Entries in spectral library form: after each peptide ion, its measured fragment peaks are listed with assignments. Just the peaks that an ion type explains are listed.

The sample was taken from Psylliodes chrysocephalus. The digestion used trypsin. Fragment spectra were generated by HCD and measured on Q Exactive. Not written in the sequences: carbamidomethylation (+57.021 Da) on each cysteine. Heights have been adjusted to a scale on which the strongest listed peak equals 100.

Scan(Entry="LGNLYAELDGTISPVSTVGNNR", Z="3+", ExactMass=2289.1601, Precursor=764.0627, peakList=[(169.134,31,"PV-CO internal"),(185.092,8,"SP internal"),(197.128,19,"PV internal"),(201.123,24,"IS internal"),(229.118,11,"LD internal"),(235.107,14,"YA internal"),(284.160,16,"SPV internal"),(285.156,28,"b3"),(314.172,9,"AEL internal"),(370.246,13,"a4"),(398.240,11,"b4"),(403.202,9,"y3"),(460.226,60,"y4"),(472.252,39,"y9 2+"),(515.767,15,"y10 2+"),(559.295,30,"y5"),(561.305,12,"b5"),(660.343,28,"y6"),(744.362,18,"b7-NH3"),(747.375,99,"y7"),(846.442,26,"y8"),(857.437,8,"b8-NH3"),(943.496,100,"y9"),(989.488,9,"b9"),(1030.528,58,"y10"),(1129.554,21,"b11-H2O"),(1143.619,12,"y11"),(1147.567,10,"b11")])
Certainty: 0.99

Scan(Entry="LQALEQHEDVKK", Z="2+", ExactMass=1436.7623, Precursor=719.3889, peakList=[(110.072,11,"imm. H"),(129.103,63,"y1-H2O"),(147.113,16,"y1"),(185.128,9,"AL internal"),(225.122,16,"b2-NH3"),(242.150,100,"b2"),(275.206,14,"y2"),(313.186,67,"b3"),(374.274,9,"y3"),(598.811,19,"y10 2+"),(654.331,11,"y11-NH3 2+"),(662.837,15,"y11 2+"),(710.880,12,"parent-NH3 2+"),(755.398,14,"y6"),(1012.493,20,"y8"),(1064.508,9,"b9"),(1125.587,19,"y9"),(1163.561,12,"b10"),(1196.616,48,"y10")])
Certainty: 0.99

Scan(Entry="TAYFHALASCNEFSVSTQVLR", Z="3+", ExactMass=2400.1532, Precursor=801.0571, peakList=[(173.093,15,"b2"),(175.119,23,"y1"),(216.097,11,"NE-CO internal"),(244.093,24,"NE internal"),(288.204,16,"y2"),(515.331,13,"y4"),(616.379,30,"y5"),(683.298,27,"b12 2+"),(691.318,22,"b6"),(703.412,96,"y6"),(804.402,24,"b7"),(875.441,30,"b8"),(889.515,100,"y8"),(962.467,13,"b9"),(1036.581,56,"y9"),(1122.501,10,"b10"),(1365.592,16,"b12")])
Certainty: 0.99

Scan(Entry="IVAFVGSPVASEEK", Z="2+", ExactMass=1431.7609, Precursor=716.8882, peakList=[(120.081,13,"imm. F"),(185.165,82,"a2"),(191.118,16,"AF-CO internal"),(213.160,85,"b2"),(219.113,21,"AF internal"),(284.197,65,"b3"),(318.181,26,"VAF internal"),(403.270,20,"a4"),(417.250,12,"VAFV internal"),(431.264,24,"b4"),(492.231,11,"y4"),(563.267,13,"y5"),(759.388,37,"y7"),(846.421,15,"y8"),(903.442,100,"y9"),(1002.518,57,"y10"),(1149.578,23,"y11"),(1220.618,55,"y12")])
Certainty: 0.99

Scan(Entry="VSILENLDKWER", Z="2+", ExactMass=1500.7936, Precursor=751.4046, peakList=[(159.113,27,"a2"),(175.119,44,"y1"),(187.108,39,"b2"),(282.181,90,"b3-H2O"),(300.192,39,"b3"),(601.811,60,"y9 2+"),(618.335,47,"y4"),(658.355,45,"y10 2+"),(701.870,50,"y11 2+"),(960.490,68,"y7"),(1089.534,100,"y8"),(1202.621,71,"y9")])
Certainty: 0.99

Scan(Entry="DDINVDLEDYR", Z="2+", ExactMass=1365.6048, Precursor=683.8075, peakList=[(136.076,14,"imm. Y"),(175.119,16,"y1"),(186.123,13,"NV-CO internal"),(201.123,9,"DI-CO internal"),(203.066,13,"a2"),(214.118,10,"NV internal"),(228.134,27,"IN internal"),(229.116,6,"DI internal"),(231.061,38,"b2"),(316.150,10,"a3"),(326.134,6,"b3-H2O"),(329.145,6,"NVD internal"),(338.182,96,"y2"),(344.144,32,"b3"),(441.161,5,"b4-NH3"),(453.209,14,"y3"),(458.187,23,"b4"),(512.236,6,"y8 2+"),(557.257,9,"b5"),(582.251,17,"y4"),(695.335,42,"y5"),(810.362,100,"y6"),(909.430,45,"y7"),(1006.447,14,"y8-NH3"),(1023.473,69,"y8"),(1136.561,4,"y9")])
Certainty: 0.99